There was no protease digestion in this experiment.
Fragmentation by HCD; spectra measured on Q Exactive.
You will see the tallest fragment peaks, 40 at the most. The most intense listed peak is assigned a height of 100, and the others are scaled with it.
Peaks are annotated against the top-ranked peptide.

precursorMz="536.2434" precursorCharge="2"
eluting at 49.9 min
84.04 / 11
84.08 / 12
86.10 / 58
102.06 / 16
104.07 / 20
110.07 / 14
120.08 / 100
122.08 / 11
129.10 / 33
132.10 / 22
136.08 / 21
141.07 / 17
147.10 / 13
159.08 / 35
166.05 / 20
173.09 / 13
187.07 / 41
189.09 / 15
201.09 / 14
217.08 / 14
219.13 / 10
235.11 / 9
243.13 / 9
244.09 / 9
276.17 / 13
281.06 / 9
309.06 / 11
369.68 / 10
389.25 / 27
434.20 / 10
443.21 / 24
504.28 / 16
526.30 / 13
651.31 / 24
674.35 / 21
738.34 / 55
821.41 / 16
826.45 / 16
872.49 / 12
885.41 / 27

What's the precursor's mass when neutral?
Subtract 1.00728 from the m/z and multiply the result by 2: 1070.472 Da.

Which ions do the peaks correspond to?
imm E-18 = 84.04, imm L/I = 86.10, y1-18 = 102.06, imm F = 120.08, a2 = 159.08, b2 = 187.07, int(FS) = 235.11, y2 = 276.17, y6(2+) = 369.68, y3 = 389.25, y7-18(2+) = 434.20, y7(2+) = 443.21, y4 = 504.28, y5 = 651.31, y6-64 = 674.35, y6 = 738.34, y7-64 = 821.41, y7 = 885.41

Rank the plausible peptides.
GEFSM(ox)DLRT (99%)

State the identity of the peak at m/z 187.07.
The ion b2 accounts for m/z 187.07: the first 2 residues (GE), charge 1+.